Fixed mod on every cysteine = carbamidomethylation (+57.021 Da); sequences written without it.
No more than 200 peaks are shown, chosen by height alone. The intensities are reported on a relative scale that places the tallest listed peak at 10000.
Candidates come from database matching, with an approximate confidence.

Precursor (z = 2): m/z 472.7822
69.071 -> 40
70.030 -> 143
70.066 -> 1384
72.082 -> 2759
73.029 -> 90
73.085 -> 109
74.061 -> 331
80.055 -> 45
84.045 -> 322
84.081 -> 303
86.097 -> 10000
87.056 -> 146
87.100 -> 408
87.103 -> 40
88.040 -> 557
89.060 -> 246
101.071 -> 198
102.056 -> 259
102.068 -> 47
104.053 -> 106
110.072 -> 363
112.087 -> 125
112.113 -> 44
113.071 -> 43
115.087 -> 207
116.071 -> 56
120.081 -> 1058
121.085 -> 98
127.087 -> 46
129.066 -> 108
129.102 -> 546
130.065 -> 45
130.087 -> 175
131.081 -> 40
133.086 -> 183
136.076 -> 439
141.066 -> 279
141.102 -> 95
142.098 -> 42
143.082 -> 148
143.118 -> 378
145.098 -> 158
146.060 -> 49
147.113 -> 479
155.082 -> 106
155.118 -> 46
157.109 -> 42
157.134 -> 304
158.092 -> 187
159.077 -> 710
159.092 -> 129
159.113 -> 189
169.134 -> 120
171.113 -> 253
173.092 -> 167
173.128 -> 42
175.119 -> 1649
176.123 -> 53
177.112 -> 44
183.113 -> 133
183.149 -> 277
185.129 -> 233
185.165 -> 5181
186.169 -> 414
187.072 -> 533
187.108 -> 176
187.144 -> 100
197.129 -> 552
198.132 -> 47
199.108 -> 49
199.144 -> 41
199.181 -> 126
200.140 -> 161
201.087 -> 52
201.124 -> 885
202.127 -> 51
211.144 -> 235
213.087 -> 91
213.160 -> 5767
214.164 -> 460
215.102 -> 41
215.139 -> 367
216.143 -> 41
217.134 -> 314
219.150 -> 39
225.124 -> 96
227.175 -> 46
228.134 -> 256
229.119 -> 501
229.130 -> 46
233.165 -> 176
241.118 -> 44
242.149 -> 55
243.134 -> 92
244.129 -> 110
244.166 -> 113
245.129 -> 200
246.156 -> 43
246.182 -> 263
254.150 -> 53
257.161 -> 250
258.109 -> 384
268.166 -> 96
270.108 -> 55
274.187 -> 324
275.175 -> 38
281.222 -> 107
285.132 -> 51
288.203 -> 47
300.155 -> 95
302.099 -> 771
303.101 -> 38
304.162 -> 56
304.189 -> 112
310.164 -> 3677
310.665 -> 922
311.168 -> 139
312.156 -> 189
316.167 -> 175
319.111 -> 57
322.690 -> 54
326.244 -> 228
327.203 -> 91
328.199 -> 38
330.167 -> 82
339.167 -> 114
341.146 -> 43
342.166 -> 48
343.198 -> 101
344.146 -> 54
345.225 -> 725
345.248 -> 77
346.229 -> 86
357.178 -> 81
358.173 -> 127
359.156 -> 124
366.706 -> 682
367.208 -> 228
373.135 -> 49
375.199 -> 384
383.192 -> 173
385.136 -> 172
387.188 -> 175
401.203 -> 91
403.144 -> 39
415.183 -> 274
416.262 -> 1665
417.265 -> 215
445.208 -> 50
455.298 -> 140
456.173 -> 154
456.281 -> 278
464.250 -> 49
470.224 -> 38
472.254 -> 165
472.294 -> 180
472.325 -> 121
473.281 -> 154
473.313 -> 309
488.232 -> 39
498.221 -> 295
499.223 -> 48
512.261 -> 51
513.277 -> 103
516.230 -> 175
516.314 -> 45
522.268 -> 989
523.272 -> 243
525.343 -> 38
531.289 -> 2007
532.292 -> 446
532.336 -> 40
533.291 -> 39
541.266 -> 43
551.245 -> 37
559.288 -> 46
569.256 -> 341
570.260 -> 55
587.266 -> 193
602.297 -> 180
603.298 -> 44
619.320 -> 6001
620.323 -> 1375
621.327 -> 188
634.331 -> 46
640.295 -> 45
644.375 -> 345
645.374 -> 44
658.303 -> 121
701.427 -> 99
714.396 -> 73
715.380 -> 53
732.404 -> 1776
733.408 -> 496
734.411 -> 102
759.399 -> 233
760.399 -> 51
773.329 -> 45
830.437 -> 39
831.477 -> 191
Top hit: LVLPFAER [confident, 99%]
Mods: none | Chemical formula: C45H73N11O11 | Calculated mass: 943.5491 Da | Bonds covered: 7 of 7 | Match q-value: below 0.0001 | From protein: Urease accessory protein UreE (ureE, O30338) | Residues: 25-32 | Measured neutral mass: 943.550 Da
Interpreted peaks: 86.10 immonium L/I | 619.32 y5+ | 213.16 b2+ | 185.17 a2+ | 310.16 y5++ | 72.08 immonium V | 732.40 y6+ | 175.12 y1+ | 70.07 immonium P | 620.32 y5+ iso1 | 120.08 immonium F | 522.27 y4+ | 310.67 y5++ iso1 | 366.71 y6++ | 733.41 y6+ iso1 | 214.16 b2+ iso1 | 186.17 a2+ iso1 | 87.10 immonium L/I iso1 | 375.20 y3+ | 84.05 immonium E-H2O | 217.13 PF-CO internal | 183.15 LP-CO internal | 102.06 immonium E | 523.27 y4+ iso1 | 211.14 LP internal | 367.21 y6++ iso1 | 326.24 b3+ | 245.13 PF internal | 831.48 y7+ | 621.33 y5+ iso2 | 158.09 y1-NH3+ | 602.30 y5-NH3+ | 316.17 PFA internal | 173.09 AE-CO internal | 311.17 y5++ iso2 | 358.17 y3-NH3+ | 112.09 immonium R-NH3 | 73.09 immonium V iso1 | 734.41 y6+ iso2 | 121.09 immonium F iso1 | 714.40 y6-H2O+ | 304.16 y2+ | 176.12 y1+ iso1 | 715.38 y6-NH3+ | 201.09 AE internal | 445.21 PFAE internal | 603.30 y5-NH3+ iso1 | 157.11 y1-H2O+

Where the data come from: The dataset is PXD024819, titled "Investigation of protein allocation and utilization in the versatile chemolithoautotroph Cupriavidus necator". Species of origin: Cupriavidus necator H16. Sample conditions: strain: H16 (DSM 428); genome: GCA_000009285.2; material: whole cells; setting: chemostat steady state; medium: minimal medium, ammonium limitation (fructose carbon source); dilution rate: 0.25 per hour. The enzyme used for digestion was trypsin. Tandem mass spectra were obtained on Q Exactive HF by means of HCD fragmentation.